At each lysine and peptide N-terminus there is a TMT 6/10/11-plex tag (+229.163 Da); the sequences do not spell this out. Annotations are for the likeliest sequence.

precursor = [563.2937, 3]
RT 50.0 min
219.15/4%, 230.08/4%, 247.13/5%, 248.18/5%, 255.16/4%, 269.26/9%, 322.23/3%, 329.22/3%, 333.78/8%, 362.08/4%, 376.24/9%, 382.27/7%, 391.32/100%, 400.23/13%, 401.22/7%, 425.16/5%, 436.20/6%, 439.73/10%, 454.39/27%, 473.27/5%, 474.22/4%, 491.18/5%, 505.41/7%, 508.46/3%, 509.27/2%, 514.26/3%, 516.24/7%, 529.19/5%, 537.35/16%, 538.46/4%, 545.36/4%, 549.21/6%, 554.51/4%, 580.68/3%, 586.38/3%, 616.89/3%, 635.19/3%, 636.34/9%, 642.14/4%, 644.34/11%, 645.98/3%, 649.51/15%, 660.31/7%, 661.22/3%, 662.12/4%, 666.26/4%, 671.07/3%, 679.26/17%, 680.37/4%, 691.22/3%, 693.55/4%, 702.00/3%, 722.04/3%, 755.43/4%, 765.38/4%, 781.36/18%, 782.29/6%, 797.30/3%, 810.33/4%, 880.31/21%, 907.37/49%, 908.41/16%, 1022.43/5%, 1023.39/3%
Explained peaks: y4 at 516.24, y5 +Y at 679.26, y6 +M at 810.33, y7 +P at 907.37, y7 2+ at 454.39, y8 +D at 1022.43, b1 +V at 329.22, b2 +A at 400.23, b3 +H at 537.35, b3 2+ at 269.26, b4 +E at 666.26, b4 2+ at 333.78, b5 +D at 781.36, b5 2+ at 391.32, b6 2+ +P at 439.73, b9 2+ +MYD at 644.34, b3 M+1 at 538.46, b5 M+1 at 782.29, y7 M+1 at 908.41, y8 M+1 at 1023.39
Best candidate: VAHEDPMYDIIR, probability 99%
Elemental formula: C72[13C]4H119N18[15N]O22S | Precursor mass error: -0.6 ppm | From protein: Retinitis pigmentosa 9 protein (RP9, Q8TA86) | Organism: Homo sapiens | Stretches of unproven order: I10-R12

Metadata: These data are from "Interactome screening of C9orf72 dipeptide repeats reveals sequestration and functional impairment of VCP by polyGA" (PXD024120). This sample is of Homo sapiens origin. Recorded for this sample: strain: HEK293T; material: cells; extract: streptavidin pull-down of biotinylated proteins; mixed conditions: BioID2 alone, BioID2-polyGP, -polyGA, -polyPA, -polyGR, -polyPR, pools. Proteins were subjected to digestion with trypsin. MS instrument: Orbitrap Fusion Lumos | fragmentation: CID. Fragments were measured at unit resolution, so match them within 0.5 m/z.